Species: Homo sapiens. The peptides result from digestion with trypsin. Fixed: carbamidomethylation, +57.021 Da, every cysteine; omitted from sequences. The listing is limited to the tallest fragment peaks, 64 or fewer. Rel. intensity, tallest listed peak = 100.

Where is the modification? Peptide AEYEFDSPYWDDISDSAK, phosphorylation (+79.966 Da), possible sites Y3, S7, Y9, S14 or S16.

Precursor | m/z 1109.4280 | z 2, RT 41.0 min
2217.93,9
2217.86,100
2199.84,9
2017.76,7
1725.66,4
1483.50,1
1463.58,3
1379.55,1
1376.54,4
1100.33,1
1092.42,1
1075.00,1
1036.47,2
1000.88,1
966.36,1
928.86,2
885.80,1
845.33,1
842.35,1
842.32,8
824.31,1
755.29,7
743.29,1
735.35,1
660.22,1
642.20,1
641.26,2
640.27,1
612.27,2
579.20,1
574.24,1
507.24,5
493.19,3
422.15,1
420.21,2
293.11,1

The modification resides on Y9; written in full, AEYEFDSPY[+79.9663]WDDISDSAK. Looking at b7 at 842.32 and y11 at 1376.54, the match is with Y9, not with S7. The site that agrees with y5 at 507.24, y7 at 735.35 and y9 at 1036.47 is Y9 and not S14. On the basis of b6 at 755.29, b7 at 842.32 and y11 at 1376.54, the site that fits is Y9, not Y3.

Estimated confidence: high, 99%
Identified fragments: 420.21 -> y4; 422.15 -> EYE internal; 493.19 -> b4; 507.24 -> y5; 612.27 -> a5; 640.27 -> b5; 735.35 -> y7; 755.29 -> b6; 824.31 -> b7-H2O; 842.32 -> b7; 1000.88 -> y16-NH3++; 1036.47 -> y9; 1376.54 -> y11; 1463.58 -> y12; 1483.50 -> b11; 1725.66 -> y14; 2017.76 -> y16; 2217.86 -> precursor